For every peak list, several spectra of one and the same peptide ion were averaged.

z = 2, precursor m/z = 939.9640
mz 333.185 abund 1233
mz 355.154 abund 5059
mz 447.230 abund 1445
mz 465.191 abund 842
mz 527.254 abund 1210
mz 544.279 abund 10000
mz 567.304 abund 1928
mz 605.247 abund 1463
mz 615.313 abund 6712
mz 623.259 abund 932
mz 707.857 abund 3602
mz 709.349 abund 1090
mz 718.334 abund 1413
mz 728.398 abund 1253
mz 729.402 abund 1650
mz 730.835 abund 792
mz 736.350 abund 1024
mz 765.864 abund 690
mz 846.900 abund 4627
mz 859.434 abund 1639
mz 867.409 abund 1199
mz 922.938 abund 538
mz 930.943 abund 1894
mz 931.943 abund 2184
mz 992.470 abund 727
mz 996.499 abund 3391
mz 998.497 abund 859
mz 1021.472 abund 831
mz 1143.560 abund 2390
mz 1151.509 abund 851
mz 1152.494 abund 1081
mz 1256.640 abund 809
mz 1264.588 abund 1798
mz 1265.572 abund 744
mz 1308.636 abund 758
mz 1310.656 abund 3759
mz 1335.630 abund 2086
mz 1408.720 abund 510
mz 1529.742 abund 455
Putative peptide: SVYDGTLFHMLAPNWK
Confidence: 0.99
Competing matches: none close
Modifications: none | Theoretical neutral mass: 1877.9134 Da | Intensity explained: 70% | Cleavages seen: 12 of 15 | Stretches of unproven order: S1-V2, G5-T6, W15-K16
Marked peaks: 333.185 is y2, 447.230 is y3, 544.279 is y4, 615.313 is y5, 728.398 is y6, 859.434 is y7, 996.499 is y8, 1143.560 is y9, 1256.640 is y10, 707.857 is y12(2+), 1529.742 is y13, 846.900 is y14(2+), 465.191 is b4, 623.259 is b6, 736.350 is b7, 1151.509 is b10, 1264.588 is b11, 1335.630 is b12, 527.254 is y4-NH3, 605.247 is b6-H2O, 718.334 is b7-H2O, 930.943 is p-H2O(2+), 1152.494 is b10 13C, 1265.572 is b11 13C

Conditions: Species of origin: Zea mays. Frag. method: CID.